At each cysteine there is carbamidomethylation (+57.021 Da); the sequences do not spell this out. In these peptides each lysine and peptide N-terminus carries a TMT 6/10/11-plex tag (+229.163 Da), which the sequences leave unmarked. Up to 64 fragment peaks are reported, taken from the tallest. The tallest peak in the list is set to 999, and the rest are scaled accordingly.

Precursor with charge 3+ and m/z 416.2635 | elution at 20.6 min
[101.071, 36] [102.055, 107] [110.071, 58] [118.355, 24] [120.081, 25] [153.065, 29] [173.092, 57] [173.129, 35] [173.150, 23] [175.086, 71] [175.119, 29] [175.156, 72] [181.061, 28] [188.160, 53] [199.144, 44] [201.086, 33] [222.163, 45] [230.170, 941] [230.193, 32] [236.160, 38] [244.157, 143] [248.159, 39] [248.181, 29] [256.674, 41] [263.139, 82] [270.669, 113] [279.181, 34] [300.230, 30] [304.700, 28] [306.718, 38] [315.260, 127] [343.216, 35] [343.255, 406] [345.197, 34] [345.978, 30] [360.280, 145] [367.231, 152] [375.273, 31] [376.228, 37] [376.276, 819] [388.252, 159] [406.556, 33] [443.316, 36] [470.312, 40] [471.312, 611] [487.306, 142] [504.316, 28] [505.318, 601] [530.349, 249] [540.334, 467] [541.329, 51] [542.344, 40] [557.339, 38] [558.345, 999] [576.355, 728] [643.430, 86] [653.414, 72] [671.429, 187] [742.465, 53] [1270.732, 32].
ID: LQSLAEK
Est. probability: 99%
Lower-ranked matches: n/a
Modifications: only the fixed ones
Formula: C50[13C]8H101N11[15N]2O16
Theoretical neutral mass: 1245.7698 Da
Species: Gallus gallus
Order taken from the database: none
Annotation:
[101.071, 36](imm. Q) [102.055, 107](imm. E) [110.071, 58](none) [118.355, 24](none) [120.081, 25](none) [153.065, 29](none) [173.092, 57](int AE-CO) [173.129, 35](none) [173.150, 23](none) [175.086, 71](none) [175.119, 29](none) [175.156, 72](none) [181.061, 28](none) [188.160, 53](none) [199.144, 44](none) [201.086, 33](int AE) [222.163, 45](none) [230.170, 941](cleaved tag) [230.193, 32](none) [236.160, 38](none) [244.157, 143](y2-H2O++) [248.159, 39](none) [248.181, 29](none) [256.674, 41](none) [263.139, 82](none) [270.669, 113](none) [279.181, 34](none) [300.230, 30](none) [304.700, 28](none) [306.718, 38](none) [315.260, 127](a1) [343.216, 35](none) [343.255, 406](b1) [345.197, 34](none) [345.978, 30](none) [360.280, 145](none) [367.231, 152](none) [375.273, 31](none) [376.228, 37](none) [376.276, 819](y1) [388.252, 159](none) [406.556, 33](none) [443.316, 36](a2) [470.312, 40](none) [471.312, 611](b2) [487.306, 142](y2-H2O) [504.316, 28](none) [505.318, 601](y2) [530.349, 249](a3) [540.334, 467](b3-H2O) [541.329, 51](none) [542.344, 40](none) [557.339, 38](none) [558.345, 999](b3) [576.355, 728](y3) [643.430, 86](a4) [653.414, 72](b4-H2O) [671.429, 187](b4) [742.465, 53](b5) [1270.732, 32](none).

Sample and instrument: This sample is of Gallus gallus origin. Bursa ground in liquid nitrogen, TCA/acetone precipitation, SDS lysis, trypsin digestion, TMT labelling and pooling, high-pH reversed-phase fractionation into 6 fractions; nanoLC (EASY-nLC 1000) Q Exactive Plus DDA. Sample details: strain: specific-pathogen-free chicken; material: bursa of Fabricius; fraction: 5. Peptides were produced with trypsin as the protease. The instrument was Q Exactive Plus, and the fragmentation method was HCD.